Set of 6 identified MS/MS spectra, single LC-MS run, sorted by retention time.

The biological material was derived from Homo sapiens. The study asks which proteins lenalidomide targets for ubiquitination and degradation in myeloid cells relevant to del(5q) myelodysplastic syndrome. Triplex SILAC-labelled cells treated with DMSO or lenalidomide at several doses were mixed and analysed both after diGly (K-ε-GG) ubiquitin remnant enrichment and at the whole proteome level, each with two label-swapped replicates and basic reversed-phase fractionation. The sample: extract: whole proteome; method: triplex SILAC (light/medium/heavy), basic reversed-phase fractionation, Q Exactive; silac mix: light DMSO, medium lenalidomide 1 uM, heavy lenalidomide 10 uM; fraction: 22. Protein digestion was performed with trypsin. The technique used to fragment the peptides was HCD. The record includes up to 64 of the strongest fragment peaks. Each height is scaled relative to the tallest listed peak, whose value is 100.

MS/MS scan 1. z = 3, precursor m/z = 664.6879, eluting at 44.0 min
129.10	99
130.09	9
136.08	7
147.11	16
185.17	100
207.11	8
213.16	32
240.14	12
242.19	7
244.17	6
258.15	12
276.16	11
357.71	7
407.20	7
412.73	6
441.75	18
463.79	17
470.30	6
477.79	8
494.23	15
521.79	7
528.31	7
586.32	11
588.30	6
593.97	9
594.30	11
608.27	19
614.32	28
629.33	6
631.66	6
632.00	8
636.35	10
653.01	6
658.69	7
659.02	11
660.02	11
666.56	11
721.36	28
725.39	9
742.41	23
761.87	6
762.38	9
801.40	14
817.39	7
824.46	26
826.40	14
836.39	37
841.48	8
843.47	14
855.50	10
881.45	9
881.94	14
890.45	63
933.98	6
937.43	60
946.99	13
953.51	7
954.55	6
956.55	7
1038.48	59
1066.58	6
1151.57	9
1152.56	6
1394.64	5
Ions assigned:
147.11: y1 +K
276.16: y2 +E
407.20: y3 +M
494.23: y4 +S
608.27: y5 +N
721.36: y6 +L
836.39: y7 +D
937.43: y8 +T
1038.48: y9 +T
1151.57: y10 +L
761.87: y13^2 +KDQ
826.40: y14^2 +E
890.45: y15^2 +K
593.97: y15^3
946.99: y16^2 +L
631.66: y16^3
213.16: b2 +VL
470.30: b4 +KE
841.48: b7 +KDQ
477.79: b8^2 +L
528.31: b9^2 +T
636.35: b11^2 +TD
129.10: y1-18
130.09: y1-17
258.15: y2-18
817.39: y14-18^2
881.45: y15-18^2
881.94: y15-17^2
824.46: b7-17
412.73: b7-17^2
185.17: a2
658.69: precursor-18^3
659.02: precursor-17^3
242.19: int LK
594.30: y15^3 M+1
632.00: y16^3 M+1
Top hit: VLKEKDQLTTDLNSMEK (99%)

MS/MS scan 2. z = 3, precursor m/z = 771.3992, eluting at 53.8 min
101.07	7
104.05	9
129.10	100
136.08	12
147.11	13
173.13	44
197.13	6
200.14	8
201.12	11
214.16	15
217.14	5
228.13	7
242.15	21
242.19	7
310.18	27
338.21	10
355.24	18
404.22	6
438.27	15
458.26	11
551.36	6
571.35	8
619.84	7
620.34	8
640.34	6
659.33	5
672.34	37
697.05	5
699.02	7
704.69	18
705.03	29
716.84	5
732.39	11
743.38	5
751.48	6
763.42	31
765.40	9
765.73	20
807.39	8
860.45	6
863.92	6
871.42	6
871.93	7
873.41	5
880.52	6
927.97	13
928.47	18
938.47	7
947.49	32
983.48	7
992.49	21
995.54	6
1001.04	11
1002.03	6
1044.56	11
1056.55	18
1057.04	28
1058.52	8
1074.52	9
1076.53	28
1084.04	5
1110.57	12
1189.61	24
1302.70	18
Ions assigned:
147.11: y1 +K
310.18: y2 +Y
438.27: y3 +K
551.36: y4 +I
751.48: y6 +SL
880.52: y7 +E
995.54: y8 +D
1110.57: y9 +D
619.84: y10^2 +K
807.39: y13^2 +EMD
871.42: y14^2 +Q
927.97: y15^2 +L
992.49: y16^2 +E
1056.55: y17^2 +K
704.69: y17^3
201.12: b2 +SL
458.26: b4 +KE
571.35: b5 +L
1074.52: b9
659.33: b11^2 +KD
716.84: b12^2 +D
129.10: y1-18
983.48: y16-18^2
173.13: a2
765.40: precursor-18^3
765.73: precursor-17^3
101.07: Q immonium
104.05: M immonium
136.08: Y immonium
620.34: y10^2 M+1
705.03: y17^3 M+1
871.93: y14^2 M+1
928.47: y15^2 M+1
1057.04: y17^2 M+1
Top hit: SLKELQEMDKDDESLIKYK (99%)

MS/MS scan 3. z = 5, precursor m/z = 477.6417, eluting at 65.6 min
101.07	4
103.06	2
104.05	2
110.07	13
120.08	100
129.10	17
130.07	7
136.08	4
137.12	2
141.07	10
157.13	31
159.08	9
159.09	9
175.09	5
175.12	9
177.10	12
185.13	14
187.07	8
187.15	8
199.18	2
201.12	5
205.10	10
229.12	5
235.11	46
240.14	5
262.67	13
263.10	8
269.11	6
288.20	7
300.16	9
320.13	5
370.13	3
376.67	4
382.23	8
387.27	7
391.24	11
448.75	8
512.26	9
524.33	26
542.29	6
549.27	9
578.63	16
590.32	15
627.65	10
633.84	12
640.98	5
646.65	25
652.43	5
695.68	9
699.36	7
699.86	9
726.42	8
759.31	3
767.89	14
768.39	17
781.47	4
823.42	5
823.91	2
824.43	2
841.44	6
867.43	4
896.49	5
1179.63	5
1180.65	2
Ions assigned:
175.12: y1 +R
288.20: y2 +L
387.27: y3 +V
524.33: y4 +H
262.67: y4^2
652.43: y5 +K
781.47: y6 +E
391.24: y6^2
896.49: y7 +D
448.75: y7^2
1179.63: y9 +PW
590.32: y9^2
633.84: y10^2 +S
699.36: y11^2 +M
767.89: y12^2 +H
512.26: y12^3
867.43: y14^2 +AQ
578.63: y14^3
627.65: y15^3 +F
646.65: y16^3 +G
695.68: y17^3 +F
185.13: b2 +LA
300.16: b3 +D
382.23: y6-18^2
157.13: a2
159.08: int AD-28
177.10: int FG-28
187.07: int AD
205.10: int FG
235.11: int DF-28
263.10: int DF
269.11: int HM
320.13: int DFG
101.07: Q immonium
104.05: M immonium
110.07: H immonium
120.08: F immonium
159.09: W immonium
699.86: y11^2 M+1
768.39: y12^2 M+1
Top hit: LADFGFAQHMSPWDEKHVLR (99%)

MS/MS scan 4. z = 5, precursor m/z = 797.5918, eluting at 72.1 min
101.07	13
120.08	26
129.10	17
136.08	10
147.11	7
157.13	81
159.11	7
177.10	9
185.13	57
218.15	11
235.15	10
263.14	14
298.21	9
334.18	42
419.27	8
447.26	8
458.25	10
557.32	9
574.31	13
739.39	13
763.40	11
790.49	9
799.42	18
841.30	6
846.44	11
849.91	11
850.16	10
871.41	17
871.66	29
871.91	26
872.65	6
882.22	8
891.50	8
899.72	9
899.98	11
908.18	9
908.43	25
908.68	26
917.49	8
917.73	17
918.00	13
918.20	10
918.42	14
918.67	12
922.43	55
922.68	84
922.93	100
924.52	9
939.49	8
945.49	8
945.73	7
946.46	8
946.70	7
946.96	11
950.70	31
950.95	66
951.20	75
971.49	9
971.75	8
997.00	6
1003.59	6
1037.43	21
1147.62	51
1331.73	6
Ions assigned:
147.11: y1 +K
218.15: y2 +A
763.40: y7
891.50: y8 +K
739.39: y14^2
846.44: y16^2 +VN(+0.98)
939.49: y18^2 +SV
997.00: y19^2 +D
185.13: b2 +AL
298.21: b3 +L
129.10: y1-18
157.13: a2
101.07: Q immonium
120.08: F immonium
Top hit: ALLGFSSDVTDREDDKNQDSVVN(+0.98)GTEAEVKETAMIAK (90%)

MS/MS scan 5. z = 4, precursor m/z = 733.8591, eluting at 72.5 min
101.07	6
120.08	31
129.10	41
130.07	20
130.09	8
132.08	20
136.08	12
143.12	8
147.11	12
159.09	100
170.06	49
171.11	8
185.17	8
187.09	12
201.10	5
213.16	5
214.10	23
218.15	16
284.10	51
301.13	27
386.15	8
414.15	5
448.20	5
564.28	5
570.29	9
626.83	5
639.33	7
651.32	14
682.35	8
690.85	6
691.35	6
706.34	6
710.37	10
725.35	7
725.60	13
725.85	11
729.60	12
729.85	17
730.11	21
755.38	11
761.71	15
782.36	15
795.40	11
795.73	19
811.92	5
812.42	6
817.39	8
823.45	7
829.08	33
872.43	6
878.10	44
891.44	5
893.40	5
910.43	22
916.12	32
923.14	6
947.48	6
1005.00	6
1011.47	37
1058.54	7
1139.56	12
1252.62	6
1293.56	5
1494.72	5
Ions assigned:
147.11: y1 +K
218.15: y2 +A
564.28: y5 +SC(+57.02)V
651.32: y6 +S
782.36: y7 +M
1011.47: y9 +TQ
1139.56: y10 +K
570.29: y10^2
626.83: y11^2 +L
690.85: y12^2 +Q
755.38: y13^2 +E
811.92: y14^2 +I
761.71: y19^3
795.40: y20^3 +T
829.08: y21^3 +T
878.10: y22^3 +F
916.12: y23^3 +N
301.13: b2 +WN
448.20: b3 +F
129.10: y1-18
130.09: y1-17
893.40: y8-17
682.35: y12-17^2
284.10: b2-17
1293.56: b10-17
729.60: precursor-17^4
143.12: int VA-28
171.11: int VA
101.07: Q immonium
120.08: F immonium
136.08: Y immonium
159.09: W immonium
729.85: precursor-17^4 M+1
730.11: precursor-17^4 M+2
795.73: y20^3 M+1
812.42: y14^2 M+1
Top hit: WNFTTPRDEYIEQLKTQMSSC(+57.02)VAK (99%)

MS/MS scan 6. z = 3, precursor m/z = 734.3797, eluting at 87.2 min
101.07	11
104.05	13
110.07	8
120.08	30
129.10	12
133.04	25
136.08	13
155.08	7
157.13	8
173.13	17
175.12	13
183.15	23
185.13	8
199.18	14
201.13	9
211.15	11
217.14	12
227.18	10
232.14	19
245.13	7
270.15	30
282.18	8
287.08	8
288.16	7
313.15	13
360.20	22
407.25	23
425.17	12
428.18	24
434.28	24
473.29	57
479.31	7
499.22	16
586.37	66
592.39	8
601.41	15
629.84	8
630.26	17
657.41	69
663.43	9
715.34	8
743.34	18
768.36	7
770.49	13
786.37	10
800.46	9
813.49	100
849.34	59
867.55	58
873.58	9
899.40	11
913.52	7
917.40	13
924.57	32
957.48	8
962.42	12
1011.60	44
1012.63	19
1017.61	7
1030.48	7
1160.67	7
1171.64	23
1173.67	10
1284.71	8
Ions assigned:
175.12: y1 +R
232.14: y2 +G
360.20: y3 +Q
473.29: y4 +I
586.37: y5 +I
657.41: y6 +A
770.49: y7 +L
867.55: y8 +P
434.28: y8^2
924.57: y9 +G
1011.60: y10 +S
1171.64: y11 +C(+57.02)
1284.71: y12 +L
957.48: y18^2
288.16: b3 +SSL
786.37: b8
917.40: b9 +M
270.15: b3-18
768.36: b8-18
899.40: b9-18
155.08: int GP
157.13: int LA-28
173.13: int SL-28
183.15: int LP-28
185.13: int LA
199.18: int II-28
201.13: int SL
211.15: int LP
217.14: int ML-28
227.18: int II
245.13: int ML
282.18: int PLA
313.15: int PSQ
428.18: int PSQD
499.22: int PSQDA
630.26: int PSQDAM
101.07: Q immonium
104.05: M immonium
133.04: C(cam) immonium
Top hit: SSLPSQDAMLC(+57.02)SGPLAIIQGR (99%)